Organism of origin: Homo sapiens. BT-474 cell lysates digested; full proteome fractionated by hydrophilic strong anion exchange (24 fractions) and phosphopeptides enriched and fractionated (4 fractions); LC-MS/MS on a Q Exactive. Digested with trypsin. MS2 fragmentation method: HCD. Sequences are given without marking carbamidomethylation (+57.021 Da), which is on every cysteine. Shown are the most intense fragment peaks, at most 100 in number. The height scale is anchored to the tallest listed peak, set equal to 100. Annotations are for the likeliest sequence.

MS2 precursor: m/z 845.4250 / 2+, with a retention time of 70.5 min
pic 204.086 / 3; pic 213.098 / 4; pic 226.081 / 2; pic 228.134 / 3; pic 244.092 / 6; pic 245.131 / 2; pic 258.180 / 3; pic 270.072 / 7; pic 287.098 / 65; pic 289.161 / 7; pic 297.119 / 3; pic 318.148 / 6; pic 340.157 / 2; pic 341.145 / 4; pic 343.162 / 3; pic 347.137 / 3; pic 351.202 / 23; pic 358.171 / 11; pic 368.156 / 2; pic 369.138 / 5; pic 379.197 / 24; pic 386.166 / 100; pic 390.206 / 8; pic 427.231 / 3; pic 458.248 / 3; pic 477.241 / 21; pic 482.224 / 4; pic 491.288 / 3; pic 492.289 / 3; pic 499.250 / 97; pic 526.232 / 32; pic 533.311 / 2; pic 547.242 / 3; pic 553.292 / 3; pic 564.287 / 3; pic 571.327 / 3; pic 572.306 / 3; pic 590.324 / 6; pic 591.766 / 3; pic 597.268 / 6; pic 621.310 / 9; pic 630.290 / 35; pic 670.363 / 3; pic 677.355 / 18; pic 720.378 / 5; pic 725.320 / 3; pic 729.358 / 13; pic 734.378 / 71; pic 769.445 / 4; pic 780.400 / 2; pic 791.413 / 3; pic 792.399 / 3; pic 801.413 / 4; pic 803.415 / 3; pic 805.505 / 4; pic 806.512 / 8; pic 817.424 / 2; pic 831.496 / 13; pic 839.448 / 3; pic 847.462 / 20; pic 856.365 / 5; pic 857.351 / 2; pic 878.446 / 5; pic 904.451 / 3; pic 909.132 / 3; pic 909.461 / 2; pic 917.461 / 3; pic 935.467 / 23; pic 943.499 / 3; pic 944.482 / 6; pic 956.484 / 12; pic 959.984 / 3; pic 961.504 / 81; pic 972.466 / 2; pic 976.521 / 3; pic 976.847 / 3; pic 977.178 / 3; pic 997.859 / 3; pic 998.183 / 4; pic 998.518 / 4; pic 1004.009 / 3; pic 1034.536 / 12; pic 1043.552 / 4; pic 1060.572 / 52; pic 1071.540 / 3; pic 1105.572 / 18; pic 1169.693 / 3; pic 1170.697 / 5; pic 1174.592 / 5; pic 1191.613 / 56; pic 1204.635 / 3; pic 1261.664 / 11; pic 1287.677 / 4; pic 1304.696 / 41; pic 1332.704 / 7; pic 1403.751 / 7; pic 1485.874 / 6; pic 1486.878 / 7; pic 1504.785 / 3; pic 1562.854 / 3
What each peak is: y3 +GGR 289.161, y4 +T 390.206, y5 +S 477.241, y6 +L 590.324, y7 +S 677.355, y8 +G 734.378, y9 +I 847.462, y10 +N 961.504, y11 +V 1060.572, y12 +M 1191.613, y13 +L 1304.696, y14 +V 1403.751, b2 +(carb)-NE 287.098, b3 +V 386.166, b4 +L 499.250, b5 +M 630.290, b6 +V 729.358, b8 +NI 956.484, y10-H2O 943.499, y10-NH3 944.482, y11-NH3 1043.552, y12-NH3 1174.592, y13-NH3 1287.677, b2-NH3 270.072, b3-H2O 368.156, b3-NH3 369.138, b4-NH3 482.224, a3 358.171, NI internal 228.134, LM internal 245.131
Best match: (carb)-NEVLMVNIGSLSTGGR
Conf.: probable
Theoretical neutral mass: 1688.8516 Da
Backbone bonds with an ion: 12 of 15